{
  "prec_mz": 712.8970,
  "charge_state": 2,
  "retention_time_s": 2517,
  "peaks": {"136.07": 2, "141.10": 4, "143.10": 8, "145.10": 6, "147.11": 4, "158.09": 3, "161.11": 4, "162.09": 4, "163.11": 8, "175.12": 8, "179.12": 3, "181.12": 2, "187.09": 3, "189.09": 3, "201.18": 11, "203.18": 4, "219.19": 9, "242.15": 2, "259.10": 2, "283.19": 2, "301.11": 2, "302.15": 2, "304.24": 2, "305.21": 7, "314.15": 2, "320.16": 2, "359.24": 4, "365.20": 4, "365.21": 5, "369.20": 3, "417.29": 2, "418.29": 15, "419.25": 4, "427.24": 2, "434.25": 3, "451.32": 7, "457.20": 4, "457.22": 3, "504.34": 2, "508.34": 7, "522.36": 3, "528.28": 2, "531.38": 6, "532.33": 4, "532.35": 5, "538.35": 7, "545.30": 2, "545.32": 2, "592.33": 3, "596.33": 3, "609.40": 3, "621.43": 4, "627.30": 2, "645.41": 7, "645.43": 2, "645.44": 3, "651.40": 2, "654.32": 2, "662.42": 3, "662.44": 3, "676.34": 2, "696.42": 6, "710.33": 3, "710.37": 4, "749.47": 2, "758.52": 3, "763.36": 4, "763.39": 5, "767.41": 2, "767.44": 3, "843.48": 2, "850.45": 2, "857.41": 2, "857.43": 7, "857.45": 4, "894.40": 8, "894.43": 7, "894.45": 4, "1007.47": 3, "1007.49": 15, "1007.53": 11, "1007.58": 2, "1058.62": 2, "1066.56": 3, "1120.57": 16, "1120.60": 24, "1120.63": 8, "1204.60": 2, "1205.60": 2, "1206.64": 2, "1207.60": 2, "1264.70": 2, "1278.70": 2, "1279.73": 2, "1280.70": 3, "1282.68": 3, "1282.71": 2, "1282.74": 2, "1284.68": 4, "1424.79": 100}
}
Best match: [iTRAQ8plex]-LLMSMGEALR (prob. 90%)
Mods: an iTRAQ 8-plex tag on the N-terminus
Formula: C54[13C]7H109N16[15N]O17S2
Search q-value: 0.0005
Peak labels:
158.09 → y1-NH3
175.12 → y1
359.24 → y3
418.29 → b1
528.28 → y5-NH3
531.38 → b2
545.30 → y5
662.42 → b3
676.34 → y6
749.47 → b4
763.39 → y7
894.43 → y8
1007.49 → y9
1066.56 → b7
1424.79 → p

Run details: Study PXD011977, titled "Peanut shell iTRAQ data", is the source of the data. Sample organism: Arachis hypogaea. Recorded for this sample: run type: fraction series; material: shell; extract: high-pH reversed-phase peptide fraction; itraq channels: mixed treatment conditions. Digestion protease: trypsin. The data come from TripleTOF 5600.